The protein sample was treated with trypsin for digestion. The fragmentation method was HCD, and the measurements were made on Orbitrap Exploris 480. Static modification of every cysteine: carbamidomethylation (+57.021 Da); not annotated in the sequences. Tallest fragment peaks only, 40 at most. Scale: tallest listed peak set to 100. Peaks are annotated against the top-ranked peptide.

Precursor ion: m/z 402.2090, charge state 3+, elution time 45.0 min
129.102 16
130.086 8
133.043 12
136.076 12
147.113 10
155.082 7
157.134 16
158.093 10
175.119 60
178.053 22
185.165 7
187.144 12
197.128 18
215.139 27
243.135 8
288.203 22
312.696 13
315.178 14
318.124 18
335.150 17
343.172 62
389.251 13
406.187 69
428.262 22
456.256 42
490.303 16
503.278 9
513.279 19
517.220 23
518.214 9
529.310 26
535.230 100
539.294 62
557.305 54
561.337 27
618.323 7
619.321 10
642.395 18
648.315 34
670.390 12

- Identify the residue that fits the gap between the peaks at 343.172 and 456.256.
  Gap 113.084: leucine or isoleucine (L/I), residue mass 113.084.

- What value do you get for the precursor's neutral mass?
  1203.605 Da, from (m/z − 1.00728) × 3.

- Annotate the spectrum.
  175.119	y1 +R
335.150	y2 +C
406.187	y3 +A
535.230	y4 +E
648.315	y5 +L
343.172	b3 +RGE
456.256	b4 +L
557.305	b5 +T
670.390	b6 +L
158.093	y1-NH3
318.124	y2-NH3
517.220	y4-H2O
539.294	b5-H2O
315.178	a3
428.262	a4
529.310	a5
642.395	a6
187.144	internal LT-CO
197.128	internal LT-H2O
215.139	internal LT
243.135	internal EL
133.043	immonium C(cam)

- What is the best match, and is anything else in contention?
  RGELTLEACR (confidence 99%)

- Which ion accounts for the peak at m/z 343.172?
  Peak at m/z 343.172, assigned b3: the first 3 residues (RGE), charge 1+.

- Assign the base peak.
  The ion observed at m/z 535.230 is y4. It represents the last 4 residues (EACR), charge 1+.

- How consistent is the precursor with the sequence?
  That is an error of +1.8 ppm, since the calculated m/z is 402.2083.

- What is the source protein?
  Serine/threonine-protein phosphatase 2A 55 kDa regulatory subunit B (A0A8R2HT93), residues 419 to 428; number of other genes with the same peptide: 3.